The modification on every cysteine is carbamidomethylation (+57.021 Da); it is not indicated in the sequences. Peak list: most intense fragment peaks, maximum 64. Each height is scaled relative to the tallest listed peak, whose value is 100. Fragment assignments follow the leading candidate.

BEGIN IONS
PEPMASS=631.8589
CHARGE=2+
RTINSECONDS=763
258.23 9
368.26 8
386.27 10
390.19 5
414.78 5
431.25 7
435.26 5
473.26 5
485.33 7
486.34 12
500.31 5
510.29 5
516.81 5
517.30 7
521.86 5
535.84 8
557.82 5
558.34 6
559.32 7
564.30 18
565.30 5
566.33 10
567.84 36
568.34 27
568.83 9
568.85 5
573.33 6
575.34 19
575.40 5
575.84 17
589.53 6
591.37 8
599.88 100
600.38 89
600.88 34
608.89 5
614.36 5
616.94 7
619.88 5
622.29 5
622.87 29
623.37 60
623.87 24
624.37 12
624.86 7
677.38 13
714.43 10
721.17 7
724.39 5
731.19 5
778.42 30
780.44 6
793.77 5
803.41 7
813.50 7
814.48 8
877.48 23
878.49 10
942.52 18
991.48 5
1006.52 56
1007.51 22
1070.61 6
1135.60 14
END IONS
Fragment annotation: b_3-H2O (368.26); b_3 (386.27); y_3 (435.26); b_4 (485.33); a_5 (558.34); y_4 (564.30); y_4 isotope (565.30); b_9++ (566.33); y_9++ (567.84); b_5-H2O (568.34); prec-H2O++ (622.87); y_5 (677.38); y_6 (778.42); y_7 (877.48); y_7 isotope (878.49); y_8 (1006.52); y_8 isotope (1007.51)
Plausible peptides:
* KKEVTLERM[Oxidation]L, probability 0.99
Modified residues: oxidation on M9
Monoisotopic mass: 1261.7064 Da
Mass error: -2.5 ppm
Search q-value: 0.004
Protein match: Guanine nucleotide-binding protein G(T) subunit gamma-T1 (GNGT1, P63211)
Residues: 23-32
Precursor neutral mass: 1261.703 Da

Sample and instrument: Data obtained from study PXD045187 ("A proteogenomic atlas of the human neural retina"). Sample origin: Homo sapiens. Digested with chymotrypsin. The data come from timsTOF Pro 2. MS2 resolution: low (0.5 m/z tolerance).